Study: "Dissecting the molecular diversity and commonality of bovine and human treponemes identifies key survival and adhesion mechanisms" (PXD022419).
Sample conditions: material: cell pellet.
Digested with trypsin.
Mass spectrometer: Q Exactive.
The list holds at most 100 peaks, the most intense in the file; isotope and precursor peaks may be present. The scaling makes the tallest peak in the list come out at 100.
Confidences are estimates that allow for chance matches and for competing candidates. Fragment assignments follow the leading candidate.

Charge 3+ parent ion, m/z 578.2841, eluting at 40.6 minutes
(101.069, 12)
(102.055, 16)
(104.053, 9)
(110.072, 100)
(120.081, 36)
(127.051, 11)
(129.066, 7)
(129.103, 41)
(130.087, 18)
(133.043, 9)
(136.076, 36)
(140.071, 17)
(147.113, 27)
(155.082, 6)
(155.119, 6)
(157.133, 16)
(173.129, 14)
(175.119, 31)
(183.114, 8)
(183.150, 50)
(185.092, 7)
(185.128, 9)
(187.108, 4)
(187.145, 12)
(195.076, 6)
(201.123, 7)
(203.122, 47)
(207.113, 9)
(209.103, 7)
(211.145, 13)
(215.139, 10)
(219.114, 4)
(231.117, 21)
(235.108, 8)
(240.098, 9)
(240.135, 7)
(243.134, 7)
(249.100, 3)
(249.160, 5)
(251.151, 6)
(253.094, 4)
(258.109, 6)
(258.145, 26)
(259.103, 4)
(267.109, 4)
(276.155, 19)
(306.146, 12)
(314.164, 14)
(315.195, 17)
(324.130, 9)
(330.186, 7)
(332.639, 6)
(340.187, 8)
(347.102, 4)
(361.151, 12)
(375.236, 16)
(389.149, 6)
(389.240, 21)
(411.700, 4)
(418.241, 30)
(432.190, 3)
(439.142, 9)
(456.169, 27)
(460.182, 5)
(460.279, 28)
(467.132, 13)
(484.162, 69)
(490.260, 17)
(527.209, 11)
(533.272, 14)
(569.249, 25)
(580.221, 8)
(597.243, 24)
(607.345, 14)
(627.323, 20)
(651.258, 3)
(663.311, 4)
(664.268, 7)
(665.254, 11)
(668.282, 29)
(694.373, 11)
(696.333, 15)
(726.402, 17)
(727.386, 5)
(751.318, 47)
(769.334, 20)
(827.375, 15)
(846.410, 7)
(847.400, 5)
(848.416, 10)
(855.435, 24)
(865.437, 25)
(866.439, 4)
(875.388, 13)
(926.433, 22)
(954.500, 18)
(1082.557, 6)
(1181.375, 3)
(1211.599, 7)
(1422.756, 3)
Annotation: 147.113 -> y1 +K | 276.155 -> y2 +E | 389.240 -> y3 +L | 460.279 -> y4 +A | 607.345 -> y5 +F | 694.373 -> y6 +S | 865.437 -> y8 +GN | 533.272 -> y10++ +TV | 347.102 -> b3 +C(+57.02)GE | 484.162 -> b4 +H | 597.243 -> b5 +I | 668.282 -> b6 +A | 769.334 -> b7 +T | 129.103 -> y1-H2O | 130.087 -> y1-NH3 | 258.145 -> y2-H2O | 848.416 -> y8-NH3 | 751.318 -> b7-H2O | 133.043 -> a1 | 456.169 -> a4 | 569.249 -> a5 | 259.103 -> int GNS | 306.146 -> int SFA | 324.130 -> int GEH | 102.055 -> imm. E | 110.072 -> imm. H | 120.081 -> imm. F | 866.439 -> y8 13C
Hits:
1) C(+57.02)GEHIATVGNSFALEK, 99%
Mods: carbamidomethylation on C1
Theoretical neutral mass: 1731.8250 Da
Mass error: +3.1 ppm
Share of listed intensity explained: 45%
Bond coverage: 12 of 15
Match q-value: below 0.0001
Protein match: Thymidine kinase (HMPREF9195_00108, A0AA87NPE2)
Likely also present: QTDEAHPIPLEQVEVHDTVR/4 at m/z 579.04, with 175.119 -> y1 | 375.236 -> y3 | 490.260 -> y4 | 627.323 -> y5 | 855.435 -> y7 | 954.500 -> y8 | 1082.557 -> y9 | 1211.599 -> y10